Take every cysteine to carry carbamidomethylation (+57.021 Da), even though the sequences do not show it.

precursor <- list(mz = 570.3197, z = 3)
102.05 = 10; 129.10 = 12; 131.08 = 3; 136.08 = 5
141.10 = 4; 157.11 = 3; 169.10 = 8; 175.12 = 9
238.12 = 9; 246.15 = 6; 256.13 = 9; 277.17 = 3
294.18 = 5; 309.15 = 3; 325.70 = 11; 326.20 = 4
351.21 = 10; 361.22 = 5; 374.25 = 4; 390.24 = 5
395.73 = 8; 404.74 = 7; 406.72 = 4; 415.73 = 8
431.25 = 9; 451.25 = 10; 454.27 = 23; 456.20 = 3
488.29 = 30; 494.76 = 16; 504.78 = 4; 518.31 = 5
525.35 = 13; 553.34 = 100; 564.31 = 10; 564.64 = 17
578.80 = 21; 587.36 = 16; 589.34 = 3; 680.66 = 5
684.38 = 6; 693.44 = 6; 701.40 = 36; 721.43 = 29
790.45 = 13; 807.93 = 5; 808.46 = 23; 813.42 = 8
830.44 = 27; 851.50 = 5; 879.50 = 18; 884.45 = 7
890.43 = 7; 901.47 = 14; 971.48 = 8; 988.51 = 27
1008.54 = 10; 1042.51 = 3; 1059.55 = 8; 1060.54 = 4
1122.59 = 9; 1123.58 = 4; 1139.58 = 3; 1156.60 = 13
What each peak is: y1 at 175.12, y2 at 246.15, y3 at 374.25, y4 at 488.29, y5 at 587.36, y5++ at 294.18, y6 at 701.40, y6++ at 351.21, y7 at 830.44, y7++ at 415.73, y8 at 901.47, y8++ at 451.25, y9 at 988.51, y9++ at 494.76, y10 at 1059.55, y11 at 1156.60, y11++ at 578.80, b4 at 454.27, b5 at 553.34, b5++ at 277.17, b6++ at 325.70, b7 at 721.43, b7++ at 361.22, b8 at 808.46, b8++ at 404.74, b9 at 879.50, b10 at 1008.54, b10++ at 504.78, b11 at 1122.59, y1-H2O at 157.11, y6-NH3 at 684.38, y7-NH3 at 813.42, y7-H2O++ at 406.72, y8-NH3 at 884.45, y9-NH3 at 971.48, y11-NH3 at 1139.58, b8-H2O at 790.45, b8-H2O++ at 395.73, b9-H2O++ at 431.25, a5 at 525.35, a7 at 693.44, a9 at 851.50, precursor-H2O+++ at 564.31, precursor-NH3+++ at 564.64, int(PA-CO) at 141.10, int(PA) at 169.10, int(PAS-H2O) at 238.12, int(PAS) at 256.13, int(PASAE) at 456.20, immonium E at 102.05
Proposed peptides: {"RPSLVPASAENVNKAR": "99%"}
PTMs: none
Error: -0.4 ppm
Bond coverage: 12 of 15
Organism: Homo sapiens
Residues whose order the peaks leave open: R1-L4

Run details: Sample organism: Homo sapiens. Fragmented using HCD.